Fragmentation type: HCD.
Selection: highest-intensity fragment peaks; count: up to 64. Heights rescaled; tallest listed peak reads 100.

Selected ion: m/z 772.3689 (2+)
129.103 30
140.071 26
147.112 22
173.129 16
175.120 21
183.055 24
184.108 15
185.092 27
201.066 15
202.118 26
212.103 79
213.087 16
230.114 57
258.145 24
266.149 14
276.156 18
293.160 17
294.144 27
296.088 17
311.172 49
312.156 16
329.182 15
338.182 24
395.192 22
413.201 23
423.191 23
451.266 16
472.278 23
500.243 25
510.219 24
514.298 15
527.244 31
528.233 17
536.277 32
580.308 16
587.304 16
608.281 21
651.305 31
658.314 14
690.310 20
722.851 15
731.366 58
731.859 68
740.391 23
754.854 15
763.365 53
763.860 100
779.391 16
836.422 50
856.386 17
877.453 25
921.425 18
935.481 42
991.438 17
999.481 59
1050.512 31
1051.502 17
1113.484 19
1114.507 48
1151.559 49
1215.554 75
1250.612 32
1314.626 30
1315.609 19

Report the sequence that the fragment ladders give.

The precursor is at m/z 772.3689, its charge is 2+, and its neutral mass is 1542.723 Da.

With water plus a proton (19.018) as the starting point, the y ladder from the C-terminus reads:
y1 147.112: +128.094 = K
y2 276.156: +129.044 = E
y3 423.191: +147.035 = M(+15.99)
y4 536.277: +113.086 = L/I
y5 651.305: +115.028 = D
y6 779.391: +128.086 = K
y7 836.422: +57.031 = G
y8 999.481: +163.059 = Y
y9 1114.507: +115.026 = D
y10 1215.554: +101.047 = T
y11 1314.626: +99.072 = V
Beyond the last y ion, up to the whole peptide (MH+): 229.10 = possibly Q + T

For the b series, read from the N-terminus and start from a proton (1.007):
b2 230.114: +229.107 = possibly Q + T
b3 329.182: +99.068 = V

So far the sequence reads {229.107}VTDYGKDLM(+15.99)EK, with masses in place of the unread parts. Any L could be I.

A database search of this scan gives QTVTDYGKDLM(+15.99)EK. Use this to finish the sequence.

QT accounts for the 229.107 gap (calc. 229.106).
The whole peptide comes to 1542.724 Da, against 1542.723 measured.

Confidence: 0.99
Identified fragments: precursor-17^2 (763.860) | b2-18 (212.103) | y10 (1215.554) | y8 (999.481) | b2 (230.114) | precursor-18^2 (763.365) | y7 (836.422) | b3-18 (311.172) | y10-64 (1151.559) | y9 (1114.507) | y8-64 (935.481) | y4 (536.277) | y9-64 (1050.512) | y5 (651.305) | b5-18 (527.244) | y1-18 (129.103) | y11 (1314.626) | a2 (202.118) | y8^2 (500.243) | y2-18 (258.145) | b4-17 (413.201) | y4-64 (472.278) | y3 (423.191) | y1 (147.112) | y10^2 (608.281) | b6-18 (690.310) | y2 (276.156) | b5-17 (528.233) | b9-17 (991.438) | y5-64 (587.304) | b2-17 (213.087) | b3-17 (312.156) | y6 (779.391) | b3 (329.182)